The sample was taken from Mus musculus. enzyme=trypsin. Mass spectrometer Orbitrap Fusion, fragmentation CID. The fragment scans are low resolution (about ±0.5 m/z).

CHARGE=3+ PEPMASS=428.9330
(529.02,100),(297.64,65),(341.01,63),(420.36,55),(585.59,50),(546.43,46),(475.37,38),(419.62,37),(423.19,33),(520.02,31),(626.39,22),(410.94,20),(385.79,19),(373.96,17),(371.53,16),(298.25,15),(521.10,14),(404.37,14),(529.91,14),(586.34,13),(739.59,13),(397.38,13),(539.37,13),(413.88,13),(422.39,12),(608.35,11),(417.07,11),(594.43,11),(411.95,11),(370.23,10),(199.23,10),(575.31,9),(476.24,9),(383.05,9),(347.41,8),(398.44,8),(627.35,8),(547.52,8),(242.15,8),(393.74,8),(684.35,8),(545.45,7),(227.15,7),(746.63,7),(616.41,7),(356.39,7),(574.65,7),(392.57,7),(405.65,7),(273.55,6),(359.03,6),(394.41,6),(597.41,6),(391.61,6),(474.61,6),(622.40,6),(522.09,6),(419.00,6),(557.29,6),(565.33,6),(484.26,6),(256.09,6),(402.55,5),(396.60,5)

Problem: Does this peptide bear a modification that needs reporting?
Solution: Yes, it carries a heavy SILAC label on R2, a heavy SILAC label on K11 and a heavy SILAC label on K12.

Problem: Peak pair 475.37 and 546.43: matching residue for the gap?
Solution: Gap 71.06: alanine (A), residue mass 71.04.

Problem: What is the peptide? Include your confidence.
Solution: ER[Label:13C(6)15N(4)]SGVSLAALK[Label:13C(6)15N(2)]K[Label:13C(6)15N(2)]
Est. probability: 99%

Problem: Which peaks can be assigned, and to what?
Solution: 370.23: b7^2; 373.96: y7^2; 404.37: y3; 475.37: y4; 476.24: y4 isotope; 539.37: b5; 546.43: y5; 547.52: y5 isotope; 608.35: b6-18; 626.39: b6; 627.35: b6 isotope; 739.59: b7; 746.63: y7

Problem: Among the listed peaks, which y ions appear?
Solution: y3, y4, y5 and y7.